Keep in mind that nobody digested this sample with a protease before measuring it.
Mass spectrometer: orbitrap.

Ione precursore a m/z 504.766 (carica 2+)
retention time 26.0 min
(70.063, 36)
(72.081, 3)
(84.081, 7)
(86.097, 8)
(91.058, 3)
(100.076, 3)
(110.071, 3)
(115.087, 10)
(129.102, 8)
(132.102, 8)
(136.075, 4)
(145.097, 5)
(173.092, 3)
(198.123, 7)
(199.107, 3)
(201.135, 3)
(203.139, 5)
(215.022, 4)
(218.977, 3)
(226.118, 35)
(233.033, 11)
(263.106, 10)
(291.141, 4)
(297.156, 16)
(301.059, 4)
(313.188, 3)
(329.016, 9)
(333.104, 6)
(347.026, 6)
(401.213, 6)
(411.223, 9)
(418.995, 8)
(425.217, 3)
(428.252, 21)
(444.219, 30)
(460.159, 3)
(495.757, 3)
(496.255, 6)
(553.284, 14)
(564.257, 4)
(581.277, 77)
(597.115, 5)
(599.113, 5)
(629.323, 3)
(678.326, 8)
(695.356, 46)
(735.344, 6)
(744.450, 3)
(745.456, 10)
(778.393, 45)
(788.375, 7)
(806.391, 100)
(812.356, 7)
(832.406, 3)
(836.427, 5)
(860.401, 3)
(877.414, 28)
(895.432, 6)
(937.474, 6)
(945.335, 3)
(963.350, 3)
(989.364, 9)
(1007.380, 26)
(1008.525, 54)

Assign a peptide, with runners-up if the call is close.
1. ATDRHPQAL	0.99

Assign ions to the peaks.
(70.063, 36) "imm(P)"
(72.081, 3) "unknown"
(84.081, 7) "unknown"
(86.097, 8) "imm(L/I)"
(91.058, 3) "unknown"
(100.076, 3) "unknown"
(110.071, 3) "imm(H)"
(115.087, 10) "unknown"
(129.102, 8) "unknown"
(132.102, 8) "y1+"
(136.075, 4) "unknown"
(145.097, 5) "a2+"
(173.092, 3) "b2+"
(198.123, 7) "internal-PQ-CO"
(199.107, 3) "unknown"
(201.135, 3) "unknown"
(203.139, 5) "y2+"
(215.022, 4) "unknown"
(218.977, 3) "unknown"
(226.118, 35) "internal-PQ"
(233.033, 11) "unknown"
(263.106, 10) "unknown"
(291.141, 4) "b5++"
(297.156, 16) "internal-PQA"
(301.059, 4) "unknown"
(313.188, 3) "y3-H2O+"
(329.016, 9) "unknown"
(333.104, 6) "unknown"
(347.026, 6) "unknown"
(401.213, 6) "unknown"
(411.223, 9) "y4-NH3+"
(418.995, 8) "unknown"
(425.217, 3) "unknown"
(428.252, 21) "y4+"
(444.219, 30) "b4+"
(460.159, 3) "unknown"
(495.757, 3) "precursor-H2O++"
(496.255, 6) "precursor-NH3++"
(553.284, 14) "a5+"
(564.257, 4) "b5-NH3+"
(581.277, 77) "b5+"
(597.115, 5) "unknown"
(599.113, 5) "unknown"
(629.323, 3) "unknown"
(678.326, 8) "b6+"
(695.356, 46) "unknown"
(735.344, 6) "unknown"
(744.450, 3) "unknown"
(745.456, 10) "unknown"
(778.393, 45) "a7+"
(788.375, 7) "b7-H2O+"
(806.391, 100) "b7+"
(812.356, 7) "unknown"
(832.406, 3) "unknown"
(836.427, 5) "y7+"
(860.401, 3) "b8-NH3+"
(877.414, 28) "b8+"
(895.432, 6) "unknown"
(937.474, 6) "y8+"
(945.335, 3) "unknown"
(963.350, 3) "unknown"
(989.364, 9) "unknown"
(1007.380, 26) "unknown"
(1008.525, 54) "precursor+"

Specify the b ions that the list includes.
b2, b4, b5, b6, b7 and b8.

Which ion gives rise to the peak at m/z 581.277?
m/z 581.277 is assigned as b5+, that is, the first 5 residues (ATDRH), charge 1+.